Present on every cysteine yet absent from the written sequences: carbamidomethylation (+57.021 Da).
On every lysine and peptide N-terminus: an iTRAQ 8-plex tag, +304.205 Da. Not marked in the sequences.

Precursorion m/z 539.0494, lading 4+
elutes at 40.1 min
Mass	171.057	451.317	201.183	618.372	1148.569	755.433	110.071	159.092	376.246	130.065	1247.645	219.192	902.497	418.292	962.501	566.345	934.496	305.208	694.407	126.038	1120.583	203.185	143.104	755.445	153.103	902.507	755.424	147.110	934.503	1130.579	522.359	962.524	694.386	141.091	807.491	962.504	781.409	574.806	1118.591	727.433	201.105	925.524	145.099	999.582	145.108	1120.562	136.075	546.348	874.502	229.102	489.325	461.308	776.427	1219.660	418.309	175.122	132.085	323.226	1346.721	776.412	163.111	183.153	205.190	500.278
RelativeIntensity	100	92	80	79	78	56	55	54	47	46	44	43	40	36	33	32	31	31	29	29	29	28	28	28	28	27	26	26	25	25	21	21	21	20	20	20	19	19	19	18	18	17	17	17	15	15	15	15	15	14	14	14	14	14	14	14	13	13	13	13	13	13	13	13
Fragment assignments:
451.32  y1 +K
522.36  y2 +A
694.41  y4 +GD
807.49  y5 +I
461.31  b1 +R
776.43  b4 +EEG
962.50  b5 +W
1148.57  b6 +W
1247.65  b7 +V
1346.72  b8 +V
1130.58  b6-H2O
934.50  a5
1120.58  a6
1219.66  a7
159.09  imm. W
Possible identities: {"REEGWWVVIGDAK": "confident"}
Mods: only the fixed ones
Formula: C85[13C]14H153N25[15N]2O26
Calculated monoisotopic mass: 2152.1890 Da
Precursor mass error: -9.5 ppm
Share of listed intensity explained: 27%
Bond coverage: 9 of 12
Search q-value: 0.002
Precursor neutral mass: 2152.168 Da
Order not fixed by the main ion series: E2-G4, G10-D11

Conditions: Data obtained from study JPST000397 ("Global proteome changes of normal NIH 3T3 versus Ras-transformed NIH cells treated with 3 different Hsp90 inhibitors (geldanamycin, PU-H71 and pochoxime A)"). The sample derives from Mus musculus. The peptides come from proteins digested with trypsin. Data were collected on TripleTOF 5600.